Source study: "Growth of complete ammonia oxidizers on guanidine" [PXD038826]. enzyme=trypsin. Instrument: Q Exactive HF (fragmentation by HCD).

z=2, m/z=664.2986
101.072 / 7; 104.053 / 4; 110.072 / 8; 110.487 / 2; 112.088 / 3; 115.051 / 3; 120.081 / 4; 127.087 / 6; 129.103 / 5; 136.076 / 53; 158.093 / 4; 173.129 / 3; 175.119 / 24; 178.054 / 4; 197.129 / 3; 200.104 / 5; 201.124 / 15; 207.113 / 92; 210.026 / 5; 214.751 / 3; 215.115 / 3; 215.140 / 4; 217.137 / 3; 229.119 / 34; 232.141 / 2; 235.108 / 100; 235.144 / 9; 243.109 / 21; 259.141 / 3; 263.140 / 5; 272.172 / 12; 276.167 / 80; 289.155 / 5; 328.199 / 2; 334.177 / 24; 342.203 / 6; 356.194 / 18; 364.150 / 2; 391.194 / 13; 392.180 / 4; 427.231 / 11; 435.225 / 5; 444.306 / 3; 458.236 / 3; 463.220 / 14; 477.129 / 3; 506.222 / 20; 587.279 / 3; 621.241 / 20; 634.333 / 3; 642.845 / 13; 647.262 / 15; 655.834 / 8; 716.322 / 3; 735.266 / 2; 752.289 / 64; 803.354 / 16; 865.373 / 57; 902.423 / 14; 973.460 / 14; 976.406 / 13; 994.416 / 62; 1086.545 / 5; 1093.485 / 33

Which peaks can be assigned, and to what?
175.12: y1
276.17: y2
391.19: y3
506.22: y4
752.29: y6
865.37: y7
994.42: y8
1093.49: y9
235.11: b2
334.18: b3
463.22: b4
158.09: y1-17
259.14: y2-17
735.27: y6-17
976.41: y8-18
207.11: a2
435.23: a4
201.12: internal-VE-28
229.12: internal-VE
235.14: internal-YV-28
263.14: internal-YV
342.20: internal-VEI
392.18: internal-YVE
477.13: internal-MDDD
104.05: Imm-M
112.09: Imm-R-17
136.08: Imm-Y

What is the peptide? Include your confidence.
AYVEIMDDDTR (99%)

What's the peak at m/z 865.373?
Ion: y7. m/z: 865.373. Corresponds to the last 7 residues (IMDDDTR), charge 1+.

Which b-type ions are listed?
b2, b3 and b4.

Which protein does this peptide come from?
Hydroxylamine dehydrogenase (hao, A0A0S4KTM8), residues 499 to 509.

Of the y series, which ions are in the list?
y1, y2, y3, y4, y6, y7, y8 and y9.